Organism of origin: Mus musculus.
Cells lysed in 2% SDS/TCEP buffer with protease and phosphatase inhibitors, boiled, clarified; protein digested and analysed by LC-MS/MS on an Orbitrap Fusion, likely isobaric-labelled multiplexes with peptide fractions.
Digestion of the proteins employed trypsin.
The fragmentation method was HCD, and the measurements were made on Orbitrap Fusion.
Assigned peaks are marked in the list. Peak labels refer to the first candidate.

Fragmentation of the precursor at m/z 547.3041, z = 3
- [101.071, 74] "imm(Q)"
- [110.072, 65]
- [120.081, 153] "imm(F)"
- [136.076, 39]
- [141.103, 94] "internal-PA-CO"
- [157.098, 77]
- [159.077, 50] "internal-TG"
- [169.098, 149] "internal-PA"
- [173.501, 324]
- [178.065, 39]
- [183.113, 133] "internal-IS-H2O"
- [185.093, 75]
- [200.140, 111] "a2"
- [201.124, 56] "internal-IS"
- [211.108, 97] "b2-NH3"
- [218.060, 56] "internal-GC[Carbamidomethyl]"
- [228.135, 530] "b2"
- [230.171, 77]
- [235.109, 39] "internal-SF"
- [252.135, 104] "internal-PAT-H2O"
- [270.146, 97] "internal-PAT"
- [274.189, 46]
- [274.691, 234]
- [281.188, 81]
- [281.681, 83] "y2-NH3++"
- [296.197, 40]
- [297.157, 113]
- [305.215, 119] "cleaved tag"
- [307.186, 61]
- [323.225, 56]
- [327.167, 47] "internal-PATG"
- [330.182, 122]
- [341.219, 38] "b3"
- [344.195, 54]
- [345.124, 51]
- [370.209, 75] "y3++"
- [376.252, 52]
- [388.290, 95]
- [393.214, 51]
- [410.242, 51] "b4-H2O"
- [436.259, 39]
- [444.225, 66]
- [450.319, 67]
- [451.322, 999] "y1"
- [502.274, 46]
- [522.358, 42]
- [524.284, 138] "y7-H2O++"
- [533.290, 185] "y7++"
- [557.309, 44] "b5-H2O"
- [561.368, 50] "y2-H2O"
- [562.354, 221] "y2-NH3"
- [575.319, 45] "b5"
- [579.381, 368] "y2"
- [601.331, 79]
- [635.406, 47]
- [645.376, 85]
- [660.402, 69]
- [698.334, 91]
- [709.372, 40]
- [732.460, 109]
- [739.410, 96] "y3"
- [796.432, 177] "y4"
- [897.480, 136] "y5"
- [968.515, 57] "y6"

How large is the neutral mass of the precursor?
First m/z − 1.00728, then × 3: 1638.890 Da.

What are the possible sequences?
LNISFPATGC[Carbamidomethyl]QK[TMTpro] (confidence 90%)

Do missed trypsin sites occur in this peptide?
The peptide contains none.

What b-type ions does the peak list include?
b2, b3 and b5.